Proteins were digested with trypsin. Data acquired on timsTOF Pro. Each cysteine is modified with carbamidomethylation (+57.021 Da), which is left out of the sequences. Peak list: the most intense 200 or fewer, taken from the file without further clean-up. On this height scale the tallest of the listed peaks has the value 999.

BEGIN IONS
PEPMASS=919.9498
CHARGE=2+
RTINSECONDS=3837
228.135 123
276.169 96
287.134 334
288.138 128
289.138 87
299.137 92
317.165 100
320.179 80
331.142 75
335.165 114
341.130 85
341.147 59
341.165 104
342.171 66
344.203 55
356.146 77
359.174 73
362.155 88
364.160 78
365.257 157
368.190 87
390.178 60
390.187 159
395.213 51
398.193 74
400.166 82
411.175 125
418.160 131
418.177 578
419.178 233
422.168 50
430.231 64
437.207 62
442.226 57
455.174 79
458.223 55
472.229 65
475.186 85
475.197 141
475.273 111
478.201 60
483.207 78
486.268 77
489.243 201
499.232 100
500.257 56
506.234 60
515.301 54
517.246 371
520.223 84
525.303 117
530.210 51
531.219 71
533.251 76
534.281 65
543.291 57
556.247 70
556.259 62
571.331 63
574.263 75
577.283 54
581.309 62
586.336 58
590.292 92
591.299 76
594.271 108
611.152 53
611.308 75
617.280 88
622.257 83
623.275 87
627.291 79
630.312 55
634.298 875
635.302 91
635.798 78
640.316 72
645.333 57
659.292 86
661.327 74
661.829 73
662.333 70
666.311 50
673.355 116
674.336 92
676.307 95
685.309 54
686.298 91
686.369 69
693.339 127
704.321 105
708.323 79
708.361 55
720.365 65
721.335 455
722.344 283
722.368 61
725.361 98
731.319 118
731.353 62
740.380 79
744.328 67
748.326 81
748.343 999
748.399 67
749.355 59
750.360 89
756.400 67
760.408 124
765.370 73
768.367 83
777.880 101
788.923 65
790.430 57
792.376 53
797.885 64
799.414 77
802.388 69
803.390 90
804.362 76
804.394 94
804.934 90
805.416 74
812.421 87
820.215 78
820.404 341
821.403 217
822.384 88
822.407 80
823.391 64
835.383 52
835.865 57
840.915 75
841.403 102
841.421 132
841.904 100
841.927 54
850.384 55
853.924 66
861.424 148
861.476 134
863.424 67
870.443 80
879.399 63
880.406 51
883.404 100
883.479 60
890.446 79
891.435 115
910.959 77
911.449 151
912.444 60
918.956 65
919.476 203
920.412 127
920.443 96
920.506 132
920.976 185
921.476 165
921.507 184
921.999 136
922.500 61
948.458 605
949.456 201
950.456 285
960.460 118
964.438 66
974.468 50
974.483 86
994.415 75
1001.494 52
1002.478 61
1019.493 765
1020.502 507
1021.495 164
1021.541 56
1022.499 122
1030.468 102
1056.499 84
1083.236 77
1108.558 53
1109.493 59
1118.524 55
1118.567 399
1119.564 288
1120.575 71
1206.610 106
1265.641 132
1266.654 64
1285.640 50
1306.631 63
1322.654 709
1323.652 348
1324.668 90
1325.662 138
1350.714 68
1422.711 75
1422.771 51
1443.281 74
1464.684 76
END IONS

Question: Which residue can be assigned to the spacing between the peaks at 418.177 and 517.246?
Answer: Difference 99.069, in line with valine (V) (residue mass 99.068).

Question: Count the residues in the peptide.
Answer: 17 amino acid residues.

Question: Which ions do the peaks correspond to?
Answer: y2 (276.169) | y5 (634.298) | y6 (748.343) | y7 (861.424) | y8 (948.458) | y9 (1019.493) | y10 (1118.567) | y11 (1265.641) | y12 (1322.654) | y15^2 (840.915) | b3 (287.134) | b4 (418.177) | b5 (517.246) | b6 (574.263) | b7 (721.335) | b8 (820.404) | b9 (891.435) | y4-17 (520.223) | y5-17 (617.280) | y6-17 (731.319) | y9-18 (1001.494) | y9-17 (1002.478) | y14-17^2 (768.367) | b4-18 (400.166) | b5-18 (499.232) | b6-18 (556.259) | b8-18 (802.388) | b10-18 (960.460) | b13-17 (1285.640) | a4 (390.178) | a7 (693.339) | int IN (228.135) | int MVG (288.138) | int AQM (331.142) | int QMV (359.174) | b4 isotope (419.178) | y5 isotope (635.302) | b7 isotope (722.344) | b8 isotope (821.403) | b8 2nd isotope (822.407) | y15^2 isotope (841.421) | y15^2 2nd isotope (841.927) | y8 isotope (949.456) | y9 isotope (1020.502) | y10 isotope (1119.564) | y10 2nd isotope (1120.575) | y11 isotope (1266.654) | y12 isotope (1323.652)

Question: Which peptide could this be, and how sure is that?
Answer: SAQMVGFVASINPTCTR
Probability: 0.99

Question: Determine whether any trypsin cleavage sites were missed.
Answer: Zero missed sites.

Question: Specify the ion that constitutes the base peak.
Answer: For m/z 748.343, the assignment is y6: the last 6 residues (NPTCTR), charge 1+.

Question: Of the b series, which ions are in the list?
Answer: b3, b4, b5, b6, b7, b8 and b9.